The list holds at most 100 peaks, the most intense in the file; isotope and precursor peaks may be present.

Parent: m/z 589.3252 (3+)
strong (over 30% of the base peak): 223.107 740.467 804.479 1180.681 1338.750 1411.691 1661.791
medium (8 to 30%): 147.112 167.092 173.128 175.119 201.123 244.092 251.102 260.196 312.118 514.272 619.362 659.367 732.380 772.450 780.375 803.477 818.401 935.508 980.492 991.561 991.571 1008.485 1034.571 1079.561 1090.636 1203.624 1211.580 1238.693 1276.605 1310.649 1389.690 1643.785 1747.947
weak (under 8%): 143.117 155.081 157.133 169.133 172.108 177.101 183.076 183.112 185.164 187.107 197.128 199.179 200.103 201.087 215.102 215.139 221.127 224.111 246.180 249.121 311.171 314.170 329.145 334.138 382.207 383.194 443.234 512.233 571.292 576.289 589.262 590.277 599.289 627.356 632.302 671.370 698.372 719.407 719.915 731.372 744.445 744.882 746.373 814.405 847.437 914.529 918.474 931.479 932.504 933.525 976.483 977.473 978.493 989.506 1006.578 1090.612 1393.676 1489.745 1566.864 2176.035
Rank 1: QAEVTFVGH(cam)PGNLVIK
How sure: likely, 75%
Not ruled out: anything else (long shot, 25%)
Neutral mass: 1764.954 Da
Matched peaks: {"147.11": "y(1)", "172.11": "a(2)", "183.08": "b(2)-17", "200.10": "b(2)", "260.20": "y(2)", "312.12": "b(3)-17", "329.15": "b(3)", "382.21": "internal PGNL", "512.23": "b(5)-17", "619.36": "y(11)^2", "719.41": "y(13)^2", "719.92": "y(13)^2 isotope", "740.47": "y(7)", "744.88": "b(14)-18^2", "814.41": "b(8)-18", "991.57": "y(9)", "1008.49": "b(9)-18", "1090.64": "y(10)", "1276.61": "b(12)-18", "1338.75": "y(12)", "1389.69": "b(13)-18", "1489.75": "b(14)-17", "1566.86": "y(14)"}

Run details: The biological source of the sample is Homo sapiens. Recorded for this sample: material: kidney glomeruli (laser-microdissected, FFPE biopsy); clinical group: membranous nephropathy. Proteolysis was carried out with trypsin. Tandem mass spectra were obtained on Q Exactive.